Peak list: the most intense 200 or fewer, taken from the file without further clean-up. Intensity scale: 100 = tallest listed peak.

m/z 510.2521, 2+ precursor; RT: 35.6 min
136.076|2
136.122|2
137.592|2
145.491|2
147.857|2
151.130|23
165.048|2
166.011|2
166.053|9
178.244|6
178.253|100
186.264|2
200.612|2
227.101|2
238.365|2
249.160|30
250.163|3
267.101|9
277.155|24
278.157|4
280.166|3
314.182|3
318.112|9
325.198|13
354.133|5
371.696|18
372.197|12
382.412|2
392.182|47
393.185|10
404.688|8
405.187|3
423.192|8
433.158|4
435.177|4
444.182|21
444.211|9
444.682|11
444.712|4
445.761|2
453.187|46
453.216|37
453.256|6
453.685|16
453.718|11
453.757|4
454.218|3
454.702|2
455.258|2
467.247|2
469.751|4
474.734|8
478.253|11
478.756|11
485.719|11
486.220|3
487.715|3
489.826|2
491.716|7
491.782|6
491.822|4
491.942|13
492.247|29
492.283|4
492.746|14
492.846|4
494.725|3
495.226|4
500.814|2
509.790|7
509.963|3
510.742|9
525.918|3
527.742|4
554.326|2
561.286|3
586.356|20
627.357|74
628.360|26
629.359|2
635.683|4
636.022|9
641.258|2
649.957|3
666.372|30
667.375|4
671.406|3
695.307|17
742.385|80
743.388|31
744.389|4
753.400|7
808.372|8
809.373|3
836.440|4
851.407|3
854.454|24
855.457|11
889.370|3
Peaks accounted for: 166.053 -> y1, 267.101 -> y2, 354.133 -> y3, 695.307 -> y6, 851.407 -> y7, 474.734 -> y8 2+, 325.198 -> b3, 666.372 -> b6, 753.400 -> b7, 854.454 -> b8, 836.440 -> b8-H2O, 478.253 -> p-CH4SO 2+, 478.756 -> p-CH4SO 2+ M+1, 667.375 -> b6 M+1, 855.457 -> b8 M+1
Putative peptide: APRPPFSTM[Oxidation]
Confidence: very likely
Mods: oxidation on M9
Molecular formula: C45H70N12O13S
Calculated monoisotopic mass: 1018.4906 Da
Precursor mass error: -0.9 ppm
Bond coverage: 6 of 8
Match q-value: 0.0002
Taxon: Homo sapiens
Neutral mass: 1018.490 Da
Residues the ladder does not order: P4-F6

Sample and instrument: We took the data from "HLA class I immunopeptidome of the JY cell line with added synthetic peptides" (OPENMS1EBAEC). Taxon: Homo sapiens. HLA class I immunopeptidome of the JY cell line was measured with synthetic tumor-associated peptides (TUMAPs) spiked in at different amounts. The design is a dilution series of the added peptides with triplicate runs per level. Sample details: strain: JY cell line. Digestion: none; peptides measured without protease treatment. The technique used to fragment the peptides was CID.